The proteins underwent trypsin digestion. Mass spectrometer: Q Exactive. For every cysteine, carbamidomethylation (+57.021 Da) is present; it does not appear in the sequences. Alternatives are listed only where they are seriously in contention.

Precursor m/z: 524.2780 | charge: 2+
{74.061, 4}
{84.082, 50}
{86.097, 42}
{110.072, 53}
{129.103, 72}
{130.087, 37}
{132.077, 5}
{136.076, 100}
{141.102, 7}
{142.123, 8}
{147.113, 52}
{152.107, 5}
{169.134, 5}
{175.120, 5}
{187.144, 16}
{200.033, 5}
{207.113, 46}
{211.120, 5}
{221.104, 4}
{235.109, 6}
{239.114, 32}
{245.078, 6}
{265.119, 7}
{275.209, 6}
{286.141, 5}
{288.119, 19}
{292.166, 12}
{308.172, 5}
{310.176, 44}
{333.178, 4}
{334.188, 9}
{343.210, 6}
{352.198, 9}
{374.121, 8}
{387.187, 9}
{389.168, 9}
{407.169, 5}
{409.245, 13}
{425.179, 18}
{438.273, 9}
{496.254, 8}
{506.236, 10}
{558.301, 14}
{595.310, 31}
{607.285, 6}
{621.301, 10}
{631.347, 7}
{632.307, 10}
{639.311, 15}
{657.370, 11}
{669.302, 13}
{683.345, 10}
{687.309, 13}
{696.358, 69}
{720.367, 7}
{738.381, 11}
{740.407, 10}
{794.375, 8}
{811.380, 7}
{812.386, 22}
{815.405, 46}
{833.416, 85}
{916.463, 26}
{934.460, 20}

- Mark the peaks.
  m/z 136.08: imm(Y)
m/z 833.42: y7
m/z 129.10: y1-H2O
m/z 696.36: y6
m/z 110.07: imm(H)
m/z 147.11: y1
m/z 84.08: imm(K-NH3)
m/z 815.41: y7-H2O
m/z 310.18: y2
m/z 86.10: imm(L/I)
m/z 130.09: y1-NH3
m/z 239.11: TH internal
m/z 595.31: y5
m/z 916.46: y8-H2O
m/z 934.46: y8
m/z 288.12: TGE internal
m/z 425.18: HTGE internal
m/z 187.14: a2
m/z 639.31: b6
m/z 409.25: y3
m/z 292.17: y2-H2O
m/z 738.38: b7
m/z 621.30: b6-H2O
m/z 334.19: b3-H2O
m/z 352.20: b3
m/z 387.19: TGEV internal
m/z 720.37: b7-H2O
m/z 286.14: GEV internal
m/z 211.12: TH-CO internal
m/z 221.10: TH-H2O internal
m/z 74.06: imm(T)

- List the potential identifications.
  LTHTGEVYK 99%

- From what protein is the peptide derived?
  DUF1926 domain-containing protein (FUT82_15495, A0A0B7GZ55, Treponema phagedenis), residues 257 to 265.

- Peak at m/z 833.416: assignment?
  That peak, m/z 833.416, is y7: the last 7 residues (HTGEVYK), charge 1+.